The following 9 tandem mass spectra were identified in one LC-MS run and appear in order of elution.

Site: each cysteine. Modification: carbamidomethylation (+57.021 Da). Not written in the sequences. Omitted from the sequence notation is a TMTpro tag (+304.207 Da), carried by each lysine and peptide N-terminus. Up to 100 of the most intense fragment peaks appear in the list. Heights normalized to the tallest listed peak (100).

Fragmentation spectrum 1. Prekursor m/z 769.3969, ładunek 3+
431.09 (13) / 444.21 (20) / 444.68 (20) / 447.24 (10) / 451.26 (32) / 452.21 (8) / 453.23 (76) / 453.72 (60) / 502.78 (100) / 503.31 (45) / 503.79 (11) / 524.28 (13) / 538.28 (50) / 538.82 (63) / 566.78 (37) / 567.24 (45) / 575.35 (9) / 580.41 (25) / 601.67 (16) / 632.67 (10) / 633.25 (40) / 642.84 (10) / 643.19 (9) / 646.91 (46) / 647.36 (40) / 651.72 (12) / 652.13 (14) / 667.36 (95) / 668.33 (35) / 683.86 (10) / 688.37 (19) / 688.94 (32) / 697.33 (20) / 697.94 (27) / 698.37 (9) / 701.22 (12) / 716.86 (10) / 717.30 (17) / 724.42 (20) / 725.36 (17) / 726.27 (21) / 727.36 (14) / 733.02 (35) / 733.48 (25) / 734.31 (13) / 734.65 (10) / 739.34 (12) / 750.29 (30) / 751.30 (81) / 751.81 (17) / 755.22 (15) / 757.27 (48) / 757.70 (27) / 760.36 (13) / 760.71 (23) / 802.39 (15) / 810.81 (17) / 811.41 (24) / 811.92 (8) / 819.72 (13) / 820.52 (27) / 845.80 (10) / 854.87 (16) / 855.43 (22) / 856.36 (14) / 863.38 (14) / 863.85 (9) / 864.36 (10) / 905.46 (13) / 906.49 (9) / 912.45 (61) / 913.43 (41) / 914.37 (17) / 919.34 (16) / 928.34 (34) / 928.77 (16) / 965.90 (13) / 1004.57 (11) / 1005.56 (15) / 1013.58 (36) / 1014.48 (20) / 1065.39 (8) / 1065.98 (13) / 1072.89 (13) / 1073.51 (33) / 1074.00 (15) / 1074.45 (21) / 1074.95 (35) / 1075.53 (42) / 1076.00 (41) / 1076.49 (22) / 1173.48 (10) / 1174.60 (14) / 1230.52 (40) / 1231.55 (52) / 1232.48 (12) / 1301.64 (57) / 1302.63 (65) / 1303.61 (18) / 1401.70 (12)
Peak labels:
ion	m/z
y1	451.26
y2	580.41
y5	855.43
y6	912.45
y7	1013.58
y8	1173.48
y9	1230.52
y10	1301.64
y16++	965.90
b2	447.24
b6	905.46
b6++	453.23
b7	1004.57
b7++	502.78
b8	1075.53
b8++	538.28
b9++	567.24
b10++	646.91
b11++	697.33
b15++	863.38
b16++	928.34
y3 or b4	667.36
b13-H2O++ or y12-H2O++	760.36
y1 M+1	452.21
y5 M+1	856.36
b6 M+1	906.49
y6 M+1	913.43
y7 M+1	1014.48
Assignment: AAGYTHVAGCTGSTSEK via the M+1 peak
Match confidence: confident, 99%
PTMs: only the fixed ones
Elemental formula: C85[13C]14H159N23[15N]4O33S
Source protein: Cobalt-precorrin-5B C(1)-methyltransferase (cbiD, A0A291QI01)
Location: 211-227
Residues whose order the peaks leave open: G3-H6, S13-S15

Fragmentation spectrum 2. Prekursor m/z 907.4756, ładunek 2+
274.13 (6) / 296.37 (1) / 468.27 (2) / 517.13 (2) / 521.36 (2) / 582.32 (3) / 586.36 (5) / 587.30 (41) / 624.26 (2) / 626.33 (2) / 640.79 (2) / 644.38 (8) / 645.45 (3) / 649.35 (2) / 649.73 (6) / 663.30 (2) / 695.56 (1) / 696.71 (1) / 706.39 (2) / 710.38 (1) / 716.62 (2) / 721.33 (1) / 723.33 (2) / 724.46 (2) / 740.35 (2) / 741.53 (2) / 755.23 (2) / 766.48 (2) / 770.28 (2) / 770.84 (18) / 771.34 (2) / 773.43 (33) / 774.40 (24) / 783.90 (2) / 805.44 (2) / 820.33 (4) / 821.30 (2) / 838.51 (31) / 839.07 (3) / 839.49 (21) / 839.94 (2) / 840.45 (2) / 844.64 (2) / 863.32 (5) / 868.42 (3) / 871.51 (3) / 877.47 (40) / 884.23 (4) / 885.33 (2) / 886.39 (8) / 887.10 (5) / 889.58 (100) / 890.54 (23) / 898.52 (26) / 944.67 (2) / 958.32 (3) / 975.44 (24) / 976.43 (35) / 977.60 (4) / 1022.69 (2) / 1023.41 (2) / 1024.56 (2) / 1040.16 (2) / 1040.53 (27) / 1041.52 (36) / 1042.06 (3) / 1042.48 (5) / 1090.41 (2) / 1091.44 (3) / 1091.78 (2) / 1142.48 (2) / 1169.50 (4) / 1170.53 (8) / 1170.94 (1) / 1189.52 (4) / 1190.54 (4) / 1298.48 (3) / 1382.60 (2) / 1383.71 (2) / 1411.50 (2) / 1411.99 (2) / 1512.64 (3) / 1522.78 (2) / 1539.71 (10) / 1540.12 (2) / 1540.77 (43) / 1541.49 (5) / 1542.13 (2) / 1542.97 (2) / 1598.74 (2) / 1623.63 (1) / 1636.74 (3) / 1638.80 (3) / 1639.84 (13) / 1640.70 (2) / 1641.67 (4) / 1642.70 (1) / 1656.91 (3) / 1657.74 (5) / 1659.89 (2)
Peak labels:
ion	m/z
y2	274.13
y5	644.38
y6	773.43
y8	975.44
y9	1090.41
y10	1189.52
b2	624.26
b4	838.51
b6	1040.53
b7	1169.50
b10	1539.71
b10++	770.84
b11	1638.80
y5-H2O	626.33
y7-NH3	871.51
y5 M+1	645.45
Assignment: YRVDSDEQIEVR via the M+1 peak
Match confidence: confident, 99%
PTMs: only the fixed ones
Elemental formula: C71[13C]7H126N20[15N]2O27
Source protein: methylmalonyl-CoA mutase (KY5_0406, A0A291Q1Q7)
Location: 473-484
Residues whose order the peaks leave open: Y1-R2, S5-D6, Q8-E10

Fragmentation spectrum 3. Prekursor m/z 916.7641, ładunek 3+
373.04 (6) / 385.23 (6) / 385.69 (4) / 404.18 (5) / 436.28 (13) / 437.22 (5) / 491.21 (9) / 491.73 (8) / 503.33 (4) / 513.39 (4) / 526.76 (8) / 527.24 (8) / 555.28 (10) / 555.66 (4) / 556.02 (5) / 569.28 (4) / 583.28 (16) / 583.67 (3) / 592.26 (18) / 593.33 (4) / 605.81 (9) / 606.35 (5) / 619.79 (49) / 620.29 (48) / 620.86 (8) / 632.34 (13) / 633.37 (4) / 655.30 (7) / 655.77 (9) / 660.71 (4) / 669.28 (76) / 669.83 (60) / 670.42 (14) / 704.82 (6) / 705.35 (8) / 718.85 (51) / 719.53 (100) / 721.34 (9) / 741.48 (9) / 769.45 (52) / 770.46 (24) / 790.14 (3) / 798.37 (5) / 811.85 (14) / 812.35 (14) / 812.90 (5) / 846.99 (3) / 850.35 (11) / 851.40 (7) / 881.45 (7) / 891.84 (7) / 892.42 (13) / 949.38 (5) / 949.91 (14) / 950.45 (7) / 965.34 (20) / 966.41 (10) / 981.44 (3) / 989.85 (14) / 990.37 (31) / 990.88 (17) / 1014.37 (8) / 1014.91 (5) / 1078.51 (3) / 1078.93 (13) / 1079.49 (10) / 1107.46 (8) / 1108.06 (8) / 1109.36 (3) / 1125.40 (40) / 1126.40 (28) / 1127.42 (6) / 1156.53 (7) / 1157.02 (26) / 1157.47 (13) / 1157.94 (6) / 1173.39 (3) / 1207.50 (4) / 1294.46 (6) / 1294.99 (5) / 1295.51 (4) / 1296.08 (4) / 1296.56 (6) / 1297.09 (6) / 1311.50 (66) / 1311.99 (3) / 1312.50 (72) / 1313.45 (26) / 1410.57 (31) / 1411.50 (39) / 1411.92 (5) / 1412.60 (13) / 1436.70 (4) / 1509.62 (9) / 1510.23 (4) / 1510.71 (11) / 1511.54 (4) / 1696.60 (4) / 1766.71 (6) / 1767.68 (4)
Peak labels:
ion	m/z
y3	436.28
y5	592.26
y6	721.34
y7	850.35
y8	965.34
y9	1125.40
y10	1311.50
y11	1410.57
y12	1509.62
y15	1766.71
y17++	990.37
b1	404.18
b2	503.33
b3	632.34
b4	769.45
b4++	385.23
b6++	491.21
b7++	526.76
b8++	555.28
b9++	619.79
b10++	669.28
b11	1436.70
b11++	718.85
b12++	812.35
b13++	892.42
b14++	949.91
b16++	1078.93
b18++	1157.02
y10-NH3	1294.46
a4	741.48
b17++ or y9-H2O	1107.46
y3 M+1	437.22
y5 M+1	593.33
b3 M+1	633.37
b4 M+1	770.46
y7 M+1	851.40
y8 M+1	966.41
y9 M+1	1126.40
y15 M+1	1767.68
Assignment: VVEHPDAGEVVWCDEEGVTCR via the M+1 peak
Match confidence: confident, 99%
PTMs: only the fixed ones
Elemental formula: C110[13C]7H180N30[15N]2O40S2
Source protein: B3/B4 tRNA-binding domain-containing protein (KY5_0901c, A0A291Q2H0)
Location: 153-173
Residues whose order the peaks leave open: P5-D6, G17-V18, T19-R21

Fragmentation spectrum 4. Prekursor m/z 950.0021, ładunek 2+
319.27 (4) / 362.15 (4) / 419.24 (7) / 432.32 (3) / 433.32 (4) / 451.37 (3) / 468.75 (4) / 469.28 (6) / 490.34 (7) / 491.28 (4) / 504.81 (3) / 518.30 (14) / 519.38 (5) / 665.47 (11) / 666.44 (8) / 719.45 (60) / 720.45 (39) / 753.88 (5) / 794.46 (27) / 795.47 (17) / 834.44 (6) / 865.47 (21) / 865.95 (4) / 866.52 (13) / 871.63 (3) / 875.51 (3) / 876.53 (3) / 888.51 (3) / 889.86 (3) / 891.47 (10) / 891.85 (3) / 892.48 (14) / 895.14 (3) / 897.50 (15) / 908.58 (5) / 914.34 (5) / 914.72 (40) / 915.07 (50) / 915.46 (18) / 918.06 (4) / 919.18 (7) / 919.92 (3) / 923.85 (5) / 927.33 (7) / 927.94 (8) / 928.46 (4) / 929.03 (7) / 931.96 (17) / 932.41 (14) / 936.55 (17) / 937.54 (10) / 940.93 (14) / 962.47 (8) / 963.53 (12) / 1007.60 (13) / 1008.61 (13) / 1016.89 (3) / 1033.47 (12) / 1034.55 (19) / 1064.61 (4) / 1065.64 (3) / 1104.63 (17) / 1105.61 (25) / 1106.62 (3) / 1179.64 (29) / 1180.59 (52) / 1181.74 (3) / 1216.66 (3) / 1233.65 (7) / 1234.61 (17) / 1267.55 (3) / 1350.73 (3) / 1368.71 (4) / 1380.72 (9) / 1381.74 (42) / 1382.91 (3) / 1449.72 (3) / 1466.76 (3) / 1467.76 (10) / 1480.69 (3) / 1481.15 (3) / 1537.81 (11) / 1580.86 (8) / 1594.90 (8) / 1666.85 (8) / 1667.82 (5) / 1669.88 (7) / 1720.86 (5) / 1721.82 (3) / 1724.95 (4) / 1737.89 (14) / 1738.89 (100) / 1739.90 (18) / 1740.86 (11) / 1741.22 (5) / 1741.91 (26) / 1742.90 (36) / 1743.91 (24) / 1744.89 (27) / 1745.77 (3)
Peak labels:
ion	m/z
y3	319.27
y4	432.32
y7	719.45
y8	834.44
y9	891.47
y10	962.47
y11	1033.47
y12	1104.63
y13	1233.65
y14	1380.72
b1	362.15
b2	419.24
b3	518.30
b4	665.47
b5	794.46
b6	865.47
b7	936.55
b8	1007.60
b9	1064.61
b10	1179.64
b13	1466.76
b15	1666.85
y13-NH3	1216.66
a3	490.34
a7	908.58
b3 M+1	519.38
b5 M+1	795.47
b7 M+1	937.54
b9 M+1	1065.64
b15 M+1	1667.82
Assignment: GGVFEAAAGDSTVISGR via the M+1 peak
Match confidence: confident, 99%
PTMs: only the fixed ones
Elemental formula: C75[13C]7H133N21[15N]2O28
Source protein: Uncharacterized protein (KY5_0716, A0A291Q2N8)
Location: 321-337
Residues whose order the peaks leave open: S11-V13, G16-R17

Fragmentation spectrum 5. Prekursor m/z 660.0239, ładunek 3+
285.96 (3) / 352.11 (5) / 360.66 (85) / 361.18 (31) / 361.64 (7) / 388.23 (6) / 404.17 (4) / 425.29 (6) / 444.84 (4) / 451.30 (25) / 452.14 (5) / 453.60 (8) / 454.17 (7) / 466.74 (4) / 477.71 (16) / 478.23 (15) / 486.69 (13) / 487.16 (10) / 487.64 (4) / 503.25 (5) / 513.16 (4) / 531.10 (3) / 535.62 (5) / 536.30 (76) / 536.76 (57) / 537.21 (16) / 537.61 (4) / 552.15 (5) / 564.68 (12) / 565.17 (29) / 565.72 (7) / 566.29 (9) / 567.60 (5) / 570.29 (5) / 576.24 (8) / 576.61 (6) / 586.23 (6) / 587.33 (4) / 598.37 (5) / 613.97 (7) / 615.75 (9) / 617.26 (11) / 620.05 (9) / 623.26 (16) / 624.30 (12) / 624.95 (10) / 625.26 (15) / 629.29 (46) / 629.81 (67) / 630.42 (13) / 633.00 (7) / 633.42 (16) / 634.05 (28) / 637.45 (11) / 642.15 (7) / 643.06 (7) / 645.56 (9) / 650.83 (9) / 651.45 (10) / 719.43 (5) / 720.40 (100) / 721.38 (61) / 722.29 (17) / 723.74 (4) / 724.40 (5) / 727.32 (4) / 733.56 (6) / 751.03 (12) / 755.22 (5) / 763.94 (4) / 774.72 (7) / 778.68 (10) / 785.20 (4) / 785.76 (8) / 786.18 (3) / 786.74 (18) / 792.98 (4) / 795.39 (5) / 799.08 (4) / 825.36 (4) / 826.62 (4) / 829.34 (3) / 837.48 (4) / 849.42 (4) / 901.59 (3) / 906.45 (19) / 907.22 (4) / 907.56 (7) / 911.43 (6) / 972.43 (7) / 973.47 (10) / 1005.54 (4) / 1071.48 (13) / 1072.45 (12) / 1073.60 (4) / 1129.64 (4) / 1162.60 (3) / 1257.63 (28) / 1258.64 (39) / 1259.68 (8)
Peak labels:
ion	m/z
y1	451.30
y2	566.29
y3	623.26
y4	720.40
y4++	360.66
y5	849.42
y6	906.45
y7	1005.54
y7++	503.25
b4	724.40
b5	825.36
b6	972.43
b6++	486.69
b7	1071.48
b7++	536.30
b8++	565.17
b9	1257.63
b9++	629.81
b12++	763.94
b6-H2O++	477.71
y1 M+1	452.14
y4 M+1	721.38
Assignment: GSQFTFVGEPGDK via the M+1 peak
Match confidence: confident, 99%
PTMs: only the fixed ones
Elemental formula: C77[13C]14H139N17[15N]4O27
Source protein: Carbamoyl phosphate synthase large chain (carB, A0A291Q485)
Location: 411-423
Residues whose order the peaks leave open: G1-F4

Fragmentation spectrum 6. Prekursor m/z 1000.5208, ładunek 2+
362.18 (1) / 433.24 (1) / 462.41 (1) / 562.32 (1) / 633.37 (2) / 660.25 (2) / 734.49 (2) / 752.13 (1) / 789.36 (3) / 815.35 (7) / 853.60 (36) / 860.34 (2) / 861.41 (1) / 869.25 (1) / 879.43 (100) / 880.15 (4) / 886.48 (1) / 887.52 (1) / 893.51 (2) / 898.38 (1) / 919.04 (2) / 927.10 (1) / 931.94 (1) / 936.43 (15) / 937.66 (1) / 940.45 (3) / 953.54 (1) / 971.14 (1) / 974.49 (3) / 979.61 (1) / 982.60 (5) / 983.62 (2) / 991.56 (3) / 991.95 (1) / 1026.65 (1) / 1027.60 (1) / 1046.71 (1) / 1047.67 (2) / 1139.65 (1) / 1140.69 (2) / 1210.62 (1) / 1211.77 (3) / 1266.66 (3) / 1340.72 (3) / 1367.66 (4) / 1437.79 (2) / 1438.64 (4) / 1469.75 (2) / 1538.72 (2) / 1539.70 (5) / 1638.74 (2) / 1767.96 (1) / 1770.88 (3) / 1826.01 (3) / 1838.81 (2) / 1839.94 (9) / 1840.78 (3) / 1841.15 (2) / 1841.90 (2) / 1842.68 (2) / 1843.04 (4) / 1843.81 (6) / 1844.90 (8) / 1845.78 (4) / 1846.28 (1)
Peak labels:
ion	m/z
y5	660.25
y6	789.36
y12	1437.79
y13	1538.72
b4	633.37
b6-H2O	879.43
Assignment: GVTATYELAEEINER via the M+1 peak
Match confidence: fairly confident, 85%
Could also be: GVTATYELAEEIN(deam)ER [doubtful, 15%]
A deamidated peptide is hard to tell from a heavier isotope of the unmodified one.
PTMs: only the fixed ones
Elemental formula: C80[13C]7H140N20[15N]2O31
Source protein: Diaminopimelate decarboxylase (KY5_3259, A0A291Q9V7)
Location: 234-248
Residues whose order the peaks leave open: G1-V2, T5-A9, E11-R15

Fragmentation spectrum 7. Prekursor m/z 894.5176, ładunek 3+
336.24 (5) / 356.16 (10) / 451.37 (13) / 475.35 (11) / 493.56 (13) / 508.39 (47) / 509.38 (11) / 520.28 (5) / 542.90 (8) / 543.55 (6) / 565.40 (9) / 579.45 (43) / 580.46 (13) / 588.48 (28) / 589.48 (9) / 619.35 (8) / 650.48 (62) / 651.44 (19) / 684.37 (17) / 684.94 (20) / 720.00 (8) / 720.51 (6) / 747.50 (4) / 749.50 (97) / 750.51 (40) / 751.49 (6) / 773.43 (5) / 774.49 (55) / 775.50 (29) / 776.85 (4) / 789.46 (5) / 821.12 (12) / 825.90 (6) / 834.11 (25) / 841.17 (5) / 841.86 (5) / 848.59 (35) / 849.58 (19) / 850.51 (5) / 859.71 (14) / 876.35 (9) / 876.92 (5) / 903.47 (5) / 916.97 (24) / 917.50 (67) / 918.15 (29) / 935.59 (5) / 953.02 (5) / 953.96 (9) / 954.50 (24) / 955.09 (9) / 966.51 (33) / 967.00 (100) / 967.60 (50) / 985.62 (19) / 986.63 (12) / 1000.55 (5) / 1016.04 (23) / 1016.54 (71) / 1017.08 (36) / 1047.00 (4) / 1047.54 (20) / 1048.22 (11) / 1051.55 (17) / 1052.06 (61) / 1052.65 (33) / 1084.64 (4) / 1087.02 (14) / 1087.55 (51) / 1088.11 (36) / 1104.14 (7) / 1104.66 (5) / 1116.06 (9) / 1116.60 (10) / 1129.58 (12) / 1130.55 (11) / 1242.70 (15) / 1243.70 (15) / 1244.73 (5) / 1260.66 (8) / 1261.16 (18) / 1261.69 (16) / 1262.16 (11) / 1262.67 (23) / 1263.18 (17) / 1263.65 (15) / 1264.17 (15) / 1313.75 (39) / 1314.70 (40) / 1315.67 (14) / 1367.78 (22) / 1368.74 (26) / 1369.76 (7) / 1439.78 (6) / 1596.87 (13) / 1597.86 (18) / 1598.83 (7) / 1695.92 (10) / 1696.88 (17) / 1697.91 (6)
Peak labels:
ion	m/z
y1	451.37
y2	508.39
y3	579.45
y4	650.48
y5	749.50
y6	848.59
y7	985.62
y7++	493.56
y8	1084.64
y8++	542.90
y11	1367.78
y11++	684.37
y12++	720.00
y14++	841.17
y16++	954.50
y17++	1047.54
b2	475.35
b3	588.48
b4	774.49
b6	1000.55
b7	1129.58
b7++	565.40
b8	1242.70
b9	1313.75
b12	1596.87
b13	1695.92
b14++	916.97
b15++	967.00
b16++	1016.54
b17++	1052.06
b18++	1087.55
b19++	1116.06
y7-H2O	967.60
y2 M+1	509.38
y3 M+1	580.46
b3 M+1	589.48
y4 M+1	651.44
y5 M+1	750.51
b4 M+1	775.50
y6 M+1	849.58
y7 M+1	986.63
Assignment: GLIWPEEIAPADVHVVAAGK via the M+1 peak
Match confidence: confident, 99%
PTMs: only the fixed ones
Elemental formula: C112[13C]14H200N26[15N]4O33
Source protein: Proline--tRNA ligase (proS, A0A291QGY0)
Location: 463-482
Residues whose order the peaks leave open: G1-L2, P5-E6, P10-D12

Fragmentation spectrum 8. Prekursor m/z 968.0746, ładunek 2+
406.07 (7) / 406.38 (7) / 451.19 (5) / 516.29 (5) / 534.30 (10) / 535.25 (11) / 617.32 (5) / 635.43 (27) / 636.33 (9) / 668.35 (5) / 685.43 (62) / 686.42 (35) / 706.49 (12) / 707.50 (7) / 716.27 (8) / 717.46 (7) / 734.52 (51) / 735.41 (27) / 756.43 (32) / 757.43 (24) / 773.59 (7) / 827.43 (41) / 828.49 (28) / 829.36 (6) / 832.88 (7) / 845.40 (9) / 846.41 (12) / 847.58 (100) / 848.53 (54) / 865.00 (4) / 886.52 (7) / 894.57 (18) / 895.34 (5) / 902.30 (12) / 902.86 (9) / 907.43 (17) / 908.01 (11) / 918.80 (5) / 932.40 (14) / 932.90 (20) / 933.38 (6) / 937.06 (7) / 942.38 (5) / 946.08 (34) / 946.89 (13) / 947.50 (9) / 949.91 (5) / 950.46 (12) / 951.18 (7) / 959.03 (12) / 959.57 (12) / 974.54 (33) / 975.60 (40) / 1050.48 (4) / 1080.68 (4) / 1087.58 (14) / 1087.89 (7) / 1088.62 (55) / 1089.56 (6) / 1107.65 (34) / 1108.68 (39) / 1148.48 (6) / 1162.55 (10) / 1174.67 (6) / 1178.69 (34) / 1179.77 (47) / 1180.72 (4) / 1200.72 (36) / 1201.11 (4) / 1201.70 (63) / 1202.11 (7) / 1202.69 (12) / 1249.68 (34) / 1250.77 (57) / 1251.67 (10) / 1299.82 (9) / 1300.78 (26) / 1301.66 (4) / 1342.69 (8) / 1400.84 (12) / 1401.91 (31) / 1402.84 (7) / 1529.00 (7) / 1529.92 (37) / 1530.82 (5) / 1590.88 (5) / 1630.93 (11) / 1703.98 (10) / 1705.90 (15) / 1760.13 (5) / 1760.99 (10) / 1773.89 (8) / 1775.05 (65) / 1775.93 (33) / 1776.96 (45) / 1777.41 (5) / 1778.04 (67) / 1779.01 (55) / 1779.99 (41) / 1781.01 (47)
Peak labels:
ion	m/z
y7	685.43
y8	756.43
y9	827.43
y10	974.54
y11	1087.58
y12	1200.72
y13	1299.82
y14	1400.84
y15	1529.00
b1	406.38
b2	534.30
b3	635.43
b4	734.52
b5	847.58
b7	1107.65
b8	1178.69
b9	1249.68
b15	1760.13
y7-NH3	668.35
b2-H2O	516.29
b3-H2O	617.32
a4	706.49
b3 M+1	636.33
y7 M+1	686.42
b4 M+1	735.41
y9 M+1	828.49
b5 M+1	848.53
Assignment: TQTVLLFAAPSGVIGR via the M+1 peak
Match confidence: confident, 99%
PTMs: only the fixed ones
Elemental formula: C82[13C]7H149N21[15N]2O24
Source protein: Uncharacterized protein (KY5_1653, A0A291Q4L1)
Location: 216-231
Residues whose order the peaks leave open: P10-G15

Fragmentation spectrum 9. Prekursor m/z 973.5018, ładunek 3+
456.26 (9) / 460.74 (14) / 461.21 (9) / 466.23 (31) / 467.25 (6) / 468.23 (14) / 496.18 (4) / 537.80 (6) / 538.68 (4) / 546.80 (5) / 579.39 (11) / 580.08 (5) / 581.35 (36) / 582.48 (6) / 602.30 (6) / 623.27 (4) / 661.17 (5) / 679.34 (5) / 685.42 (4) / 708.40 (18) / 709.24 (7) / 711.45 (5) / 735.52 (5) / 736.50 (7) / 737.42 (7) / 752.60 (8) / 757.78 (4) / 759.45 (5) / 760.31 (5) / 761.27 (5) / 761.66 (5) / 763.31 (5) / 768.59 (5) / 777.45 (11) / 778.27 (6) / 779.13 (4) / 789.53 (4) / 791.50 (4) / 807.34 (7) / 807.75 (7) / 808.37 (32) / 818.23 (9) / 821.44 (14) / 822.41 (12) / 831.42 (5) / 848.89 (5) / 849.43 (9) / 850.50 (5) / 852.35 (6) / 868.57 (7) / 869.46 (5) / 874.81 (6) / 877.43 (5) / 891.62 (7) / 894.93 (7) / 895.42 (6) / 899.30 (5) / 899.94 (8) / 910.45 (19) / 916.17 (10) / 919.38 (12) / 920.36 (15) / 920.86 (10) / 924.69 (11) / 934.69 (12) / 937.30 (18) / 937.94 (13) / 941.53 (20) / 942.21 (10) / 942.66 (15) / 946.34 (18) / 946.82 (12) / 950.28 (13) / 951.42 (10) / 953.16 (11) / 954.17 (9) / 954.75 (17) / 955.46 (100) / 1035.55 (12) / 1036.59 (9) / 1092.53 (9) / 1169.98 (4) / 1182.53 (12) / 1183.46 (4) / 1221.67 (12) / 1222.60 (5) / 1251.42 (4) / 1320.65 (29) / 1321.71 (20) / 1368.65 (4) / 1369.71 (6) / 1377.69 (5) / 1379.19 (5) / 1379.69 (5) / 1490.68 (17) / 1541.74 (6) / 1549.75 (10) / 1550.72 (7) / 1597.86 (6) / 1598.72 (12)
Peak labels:
ion	m/z
y4	466.23
y5	579.39
y6	708.40
y7	821.44
y9	1035.55
y10	1182.53
y11	1368.65
y14	1597.86
y15++	848.89
b1	468.23
b2	581.35
b4	735.52
b5	849.43
b9	1221.67
b10	1320.65
b11	1377.69
b13	1549.75
b14++	868.57
b15++	942.21
b5-H2O	831.42
y8++ or b6++	460.74
y8 or b6	920.36
y17-H2O++ or y17-NH3++	955.46
b8 or y20++	1092.53
y4 M+1	467.25
b2 M+1	582.48
y6 M+1	709.24
b5 M+1	850.50
y9 M+1	1036.59
y10 M+1	1183.46
b9 M+1	1222.60
b10 M+1	1321.71
b13 M+1	1550.72
Assignment: YLPGNAATEVGGDWFDVIELPGHR via the M+1 peak
Match confidence: confident, 99%
PTMs: only the fixed ones
Elemental formula: C127[13C]7H198N32[15N]2O39
Source protein: Serine phosphatase RsbU, regulator of sigma subunit (KY5_5192, A0A291QEI0)
Location: 517-540
Residues whose order the peaks leave open: P3-G4, A6-E9, G12-D13, D16-V17, P21-R24

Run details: Taxonomy: Streptomyces formicae. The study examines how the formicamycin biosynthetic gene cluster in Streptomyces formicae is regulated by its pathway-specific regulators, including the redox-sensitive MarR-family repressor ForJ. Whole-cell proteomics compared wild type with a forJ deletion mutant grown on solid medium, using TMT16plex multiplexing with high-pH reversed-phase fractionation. The sample: material: whole-cell biomass; medium: SFM agar; time: 5 days growth. The proteins underwent trypsin digestion. Instrument and fragmentation method: Orbitrap Eclipse, CID. Fragment m/z values are accurate only to about 0.5.